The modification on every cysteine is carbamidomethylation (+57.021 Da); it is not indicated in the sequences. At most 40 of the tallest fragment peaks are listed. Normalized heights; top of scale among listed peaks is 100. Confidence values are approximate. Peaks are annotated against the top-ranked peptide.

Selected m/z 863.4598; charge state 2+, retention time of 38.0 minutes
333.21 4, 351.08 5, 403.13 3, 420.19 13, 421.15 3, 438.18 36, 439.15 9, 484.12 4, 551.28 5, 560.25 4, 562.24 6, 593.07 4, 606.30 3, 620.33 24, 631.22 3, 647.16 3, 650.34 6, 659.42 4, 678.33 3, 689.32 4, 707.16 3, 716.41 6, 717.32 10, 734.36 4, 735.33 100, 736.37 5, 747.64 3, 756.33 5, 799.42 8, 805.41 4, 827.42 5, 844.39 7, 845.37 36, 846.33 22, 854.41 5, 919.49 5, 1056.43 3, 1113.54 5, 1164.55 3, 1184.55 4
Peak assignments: 562.24 (y6), 805.41 (y8), 919.49 (y10), 1056.43 (y11), 1113.54 (y12), 1184.55 (y13), 650.34 (y14++), 756.33 (y16++), 1164.55 (b12), 659.42 (y7-H2O), 844.39 (y9-H2O), 845.37 (y9-NH3), 854.41 (parent-H2O++)
Rank 1: TIVIDAGHGGKDSGTIGK, 99%
Molecular formula: C73H124N22O26
Monoisotopic mass: 1724.9057 Da
Precursor error: -0.4 ppm
Explained intensity: 24%
Bond coverage: 8 of 17
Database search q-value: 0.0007
Protein match: N-acetylmuramoyl-L-alanine amidase (HNR31_000367, A0A7V9Z456)
Protein positions: 301-318
Organism: Thermaerobacillus caldiproteolyticus

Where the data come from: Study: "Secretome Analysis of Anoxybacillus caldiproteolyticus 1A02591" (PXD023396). The sample comes from Thermaerobacillus caldiproteolyticus. The sample: strain: 1A02591; material: culture supernatant (secretome); medium: casein medium (0.3% casein, 0.2% yeast extract, artificial seawater, pH 7.5); time: 12 h growth at 55°C; extract: TCA/acetone precipitated proteins, trypsin digest; genome: JAEILW000000000. The peptides result from digestion with trypsin. Instrument: LTQ Orbitrap Elite, CID. Fragment tolerance: 0.5 m/z.